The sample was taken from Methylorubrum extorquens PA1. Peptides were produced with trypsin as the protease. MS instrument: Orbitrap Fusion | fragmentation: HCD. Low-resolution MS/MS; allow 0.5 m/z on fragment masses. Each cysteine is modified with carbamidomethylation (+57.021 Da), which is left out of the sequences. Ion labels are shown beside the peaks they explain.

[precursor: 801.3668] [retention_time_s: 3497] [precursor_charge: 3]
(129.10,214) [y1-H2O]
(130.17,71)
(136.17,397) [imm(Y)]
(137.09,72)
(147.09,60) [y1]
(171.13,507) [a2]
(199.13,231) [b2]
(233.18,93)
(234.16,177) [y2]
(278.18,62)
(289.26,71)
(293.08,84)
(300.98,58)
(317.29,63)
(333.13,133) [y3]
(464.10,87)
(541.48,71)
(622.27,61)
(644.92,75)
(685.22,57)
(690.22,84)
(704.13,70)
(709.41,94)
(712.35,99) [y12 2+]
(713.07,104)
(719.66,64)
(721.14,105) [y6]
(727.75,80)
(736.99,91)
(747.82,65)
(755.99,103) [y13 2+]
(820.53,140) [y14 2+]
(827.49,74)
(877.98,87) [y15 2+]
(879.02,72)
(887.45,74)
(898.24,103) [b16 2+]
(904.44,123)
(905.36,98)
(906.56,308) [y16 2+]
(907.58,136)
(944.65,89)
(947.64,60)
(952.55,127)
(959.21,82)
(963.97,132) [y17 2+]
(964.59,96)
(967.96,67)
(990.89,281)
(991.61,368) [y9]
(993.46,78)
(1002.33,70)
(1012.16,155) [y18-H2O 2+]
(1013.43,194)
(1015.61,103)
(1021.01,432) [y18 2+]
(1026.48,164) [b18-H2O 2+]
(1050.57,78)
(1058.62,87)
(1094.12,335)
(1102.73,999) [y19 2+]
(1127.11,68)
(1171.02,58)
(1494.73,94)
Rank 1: VVYNDGDESEFRGVNLCDVSK [high]
Modifications: only the fixed ones
Precursor error: -2.9 ppm
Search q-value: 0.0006
Precursor neutral mass: 2401.079 Da
Order not fixed by the main ion series: E10-R12, G13-N15, C17-D18